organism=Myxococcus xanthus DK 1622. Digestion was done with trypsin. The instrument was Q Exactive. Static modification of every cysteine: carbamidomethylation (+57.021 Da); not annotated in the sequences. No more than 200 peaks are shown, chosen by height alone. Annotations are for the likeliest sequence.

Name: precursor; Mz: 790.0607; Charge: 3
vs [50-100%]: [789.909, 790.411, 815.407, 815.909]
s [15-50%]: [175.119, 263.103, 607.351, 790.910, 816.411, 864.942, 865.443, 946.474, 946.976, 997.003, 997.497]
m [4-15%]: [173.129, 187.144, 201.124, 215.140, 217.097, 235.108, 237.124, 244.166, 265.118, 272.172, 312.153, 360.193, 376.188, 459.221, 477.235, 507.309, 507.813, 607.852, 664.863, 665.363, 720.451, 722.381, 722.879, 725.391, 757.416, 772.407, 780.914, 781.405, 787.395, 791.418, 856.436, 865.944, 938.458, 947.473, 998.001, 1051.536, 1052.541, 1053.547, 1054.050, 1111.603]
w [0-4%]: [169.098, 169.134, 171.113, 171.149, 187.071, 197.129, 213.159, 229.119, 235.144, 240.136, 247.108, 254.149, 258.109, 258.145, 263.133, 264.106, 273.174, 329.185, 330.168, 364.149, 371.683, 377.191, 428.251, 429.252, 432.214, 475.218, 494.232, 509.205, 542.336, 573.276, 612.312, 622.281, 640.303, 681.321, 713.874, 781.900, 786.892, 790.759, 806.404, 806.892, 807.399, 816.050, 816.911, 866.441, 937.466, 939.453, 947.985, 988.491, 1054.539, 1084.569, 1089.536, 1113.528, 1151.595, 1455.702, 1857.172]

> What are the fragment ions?
y1 175.119, y6 720.451, y8^2 507.309, y10^2 607.351, y11^2 664.863, y12^2 722.381, y13^2 786.892, y14^2 815.407, y15^2 864.942, y16^2 946.474, y17^2 997.003, y18^2 1053.547, b2 263.103, b3 376.188, b4 477.235, b5 640.303, y12-NH3^2 713.874, y14-H2O^2 806.404, y14-NH3^2 806.892, y15-NH3^2 856.436, y16-H2O^2 937.466, y17-NH3^2 988.491, b4-H2O 459.221, b5-H2O 622.281, a2 235.108, internal PV-CO 169.134, internal GE 187.071, internal LT-CO 187.144, internal PV 197.129, internal DL-CO 201.124, internal VL 213.159, internal LT 215.140, internal DL 229.119, internal TY-CO 237.124, internal TY-H2O 247.108, internal TY 265.118, internal DLT 330.168, b2 isotope 264.106, b3 isotope 377.191, y8^2 isotope 507.813, y10^2 isotope 607.852, y11^2 isotope 665.363, y12^2 isotope 722.879, y13^2 isotope 787.395, y14-NH3^2 isotope 807.399, y14^2 isotope 815.909, y14^2 2nd isotope 816.411, y14^2 3rd isotope 816.911, y15^2 isotope 865.443, y15^2 2nd isotope 865.944, y15^2 3rd isotope 866.441, y16^2 isotope 946.976, y16^2 2nd isotope 947.473, y17^2 isotope 997.497, y17^2 2nd isotope 998.001, y18^2 isotope 1054.050

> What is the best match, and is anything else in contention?
FDLTYVGEDN(deam)AEHRPVVLHR
Confidence in the match: confident, 99%

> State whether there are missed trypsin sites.
Zero missed sites.